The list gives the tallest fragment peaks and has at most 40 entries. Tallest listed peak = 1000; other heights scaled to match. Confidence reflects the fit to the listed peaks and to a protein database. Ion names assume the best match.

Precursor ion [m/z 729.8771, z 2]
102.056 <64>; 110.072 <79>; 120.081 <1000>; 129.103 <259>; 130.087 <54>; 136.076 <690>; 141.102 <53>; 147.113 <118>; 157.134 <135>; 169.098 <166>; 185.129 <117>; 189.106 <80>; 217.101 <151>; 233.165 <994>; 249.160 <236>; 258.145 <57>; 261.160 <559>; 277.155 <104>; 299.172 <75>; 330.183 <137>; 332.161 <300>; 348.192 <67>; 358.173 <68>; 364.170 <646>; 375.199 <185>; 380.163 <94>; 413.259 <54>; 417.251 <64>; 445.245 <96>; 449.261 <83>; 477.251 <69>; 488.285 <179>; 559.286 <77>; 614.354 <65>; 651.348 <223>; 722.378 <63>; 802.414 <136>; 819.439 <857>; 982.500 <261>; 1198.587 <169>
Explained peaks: 147.113 -> y(1); 375.199 -> y(3); 488.285 -> y(4); 651.348 -> y(5); 722.378 -> y(6); 819.439 -> y(7); 982.500 -> y(8); 261.160 -> b(2); 364.170 -> b(3); 477.251 -> b(4); 1198.587 -> b(10); 129.103 -> y(1)-H2O; 130.087 -> y(1)-NH3; 358.173 -> y(3)-NH3; 802.414 -> y(7)-NH3; 233.165 -> a(2); 449.261 -> a(4); 141.102 -> internal PA-CO; 169.098 -> internal PA; 189.106 -> internal IC-CO; 217.101 -> internal IC; 249.160 -> internal IY-CO; 277.155 -> internal IY; 330.183 -> internal ICI; 332.161 -> internal YPA; 348.192 -> internal AYL; 380.163 -> internal CIY; 445.245 -> internal IYPA; 559.286 -> internal PAYLN; 120.081 -> F immonium; 136.076 -> Y immonium
Candidate: FICIYPAYLNNK
ID confidence: secure, 99%
Formula: C70H103N15O17S | Intensity explained: 92% | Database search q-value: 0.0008 | Protein match: Signal recognition particle 19 kDa protein (SRP19, P09132) | Position in protein: 15-26 | Species: Homo sapiens | Observed mass: 1457.740 Da

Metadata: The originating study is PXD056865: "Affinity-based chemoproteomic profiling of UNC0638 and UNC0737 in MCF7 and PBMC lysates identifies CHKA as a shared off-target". The origin of the sample is Homo sapiens. Experimental condition: strain: MCF7; material: whole cell lysate; extract: affinity pull-down on immobilised UNC0965 (biotinylated UNC0638). Enzyme used for proteolysis: trypsin. Note that the instrument was Q Exactive. Charge deconvolution was applied to those fragments whose charge was readable.